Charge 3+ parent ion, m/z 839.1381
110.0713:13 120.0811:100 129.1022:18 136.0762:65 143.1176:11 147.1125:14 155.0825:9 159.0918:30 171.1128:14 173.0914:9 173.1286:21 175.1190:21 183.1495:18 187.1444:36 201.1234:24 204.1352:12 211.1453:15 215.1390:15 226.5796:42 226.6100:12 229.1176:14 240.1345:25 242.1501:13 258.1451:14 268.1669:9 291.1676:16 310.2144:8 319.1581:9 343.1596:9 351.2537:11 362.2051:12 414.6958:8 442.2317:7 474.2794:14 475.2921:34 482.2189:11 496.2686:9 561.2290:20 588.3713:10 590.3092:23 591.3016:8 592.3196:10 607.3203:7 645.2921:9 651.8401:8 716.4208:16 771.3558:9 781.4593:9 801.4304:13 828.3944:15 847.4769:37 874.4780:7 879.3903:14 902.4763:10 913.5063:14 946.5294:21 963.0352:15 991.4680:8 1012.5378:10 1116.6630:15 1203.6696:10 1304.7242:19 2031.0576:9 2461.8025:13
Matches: {"GTVMELGITPIVTSGLVMQLLAGSK": "99%"}
PTMs: none
Precursor mass error: +4.9 ppm
Share of listed intensity explained: 30%
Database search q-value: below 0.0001
Labelled peaks: y1-H2O = 129.1022; y1 = 147.1125; y4-NH3++ = 173.0914; b3-H2O = 240.1345; int(LAG) = 242.1501; b3 = 258.1451; y3 = 291.1676; int(PIV) = 310.2144; y4 = 362.2051; y5 = 475.2921; y6 = 588.3713; y7 = 716.4208; b8 = 801.4304; y8 = 847.4769; a9 = 874.4780; b9 = 902.4763; y9 = 946.5294; y11 = 1116.6630; y12 = 1203.6696; y13 = 1304.7242

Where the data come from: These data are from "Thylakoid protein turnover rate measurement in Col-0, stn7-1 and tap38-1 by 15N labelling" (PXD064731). The sample analysed here came from Arabidopsis thaliana. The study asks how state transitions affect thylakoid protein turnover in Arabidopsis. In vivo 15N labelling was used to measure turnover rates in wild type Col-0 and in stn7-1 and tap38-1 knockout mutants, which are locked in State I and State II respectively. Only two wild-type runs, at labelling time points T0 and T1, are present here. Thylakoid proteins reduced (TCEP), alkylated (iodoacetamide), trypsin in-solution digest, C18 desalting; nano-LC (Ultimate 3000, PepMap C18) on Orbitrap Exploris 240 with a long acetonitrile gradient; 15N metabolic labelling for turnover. Experimental condition: strain: Col-0; genotype: wild type; treatment: 15N metabolic labelling. enzyme=trypsin. How were the spectra acquired? On Orbitrap Exploris 240, using HCD.